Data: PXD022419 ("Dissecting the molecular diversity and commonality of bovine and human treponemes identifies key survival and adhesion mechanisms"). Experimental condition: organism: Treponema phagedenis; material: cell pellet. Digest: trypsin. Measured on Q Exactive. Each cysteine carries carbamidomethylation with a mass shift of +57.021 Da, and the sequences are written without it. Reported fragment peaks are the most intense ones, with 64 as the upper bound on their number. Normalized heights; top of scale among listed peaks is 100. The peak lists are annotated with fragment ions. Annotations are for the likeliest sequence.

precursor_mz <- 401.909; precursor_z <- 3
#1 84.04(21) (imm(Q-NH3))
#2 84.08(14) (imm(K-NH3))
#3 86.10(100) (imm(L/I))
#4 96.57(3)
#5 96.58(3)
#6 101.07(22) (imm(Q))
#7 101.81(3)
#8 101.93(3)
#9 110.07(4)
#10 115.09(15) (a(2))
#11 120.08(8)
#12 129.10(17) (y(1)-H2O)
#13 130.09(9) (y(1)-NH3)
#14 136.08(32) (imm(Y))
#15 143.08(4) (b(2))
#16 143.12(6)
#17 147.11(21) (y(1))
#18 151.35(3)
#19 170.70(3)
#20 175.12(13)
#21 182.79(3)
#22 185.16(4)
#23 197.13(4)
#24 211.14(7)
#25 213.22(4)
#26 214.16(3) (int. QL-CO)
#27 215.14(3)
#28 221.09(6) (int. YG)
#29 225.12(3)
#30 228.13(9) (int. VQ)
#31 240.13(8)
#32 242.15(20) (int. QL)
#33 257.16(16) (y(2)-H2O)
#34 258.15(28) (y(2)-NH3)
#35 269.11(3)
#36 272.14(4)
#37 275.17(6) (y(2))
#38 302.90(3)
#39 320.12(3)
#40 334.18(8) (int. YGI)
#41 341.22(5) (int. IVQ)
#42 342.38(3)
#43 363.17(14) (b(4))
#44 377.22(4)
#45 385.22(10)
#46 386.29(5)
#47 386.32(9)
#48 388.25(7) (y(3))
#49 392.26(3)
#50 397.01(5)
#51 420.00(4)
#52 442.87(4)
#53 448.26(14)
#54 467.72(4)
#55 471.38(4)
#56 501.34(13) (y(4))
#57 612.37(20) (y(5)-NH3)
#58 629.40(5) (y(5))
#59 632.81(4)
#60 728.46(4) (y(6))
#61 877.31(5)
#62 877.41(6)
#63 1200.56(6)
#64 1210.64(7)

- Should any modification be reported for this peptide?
  None to report.

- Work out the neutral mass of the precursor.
  It comes to 1202.705 Da, via (m/z − 1.00728) × 3.

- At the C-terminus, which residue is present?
  Lysine (K).

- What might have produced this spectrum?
  AAYGIVQLIQK, probability 0.99

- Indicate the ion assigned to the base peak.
  m/z: 86.10 | Ion: imm(L/I) | Description: the immonium ion of leucine or isoleucine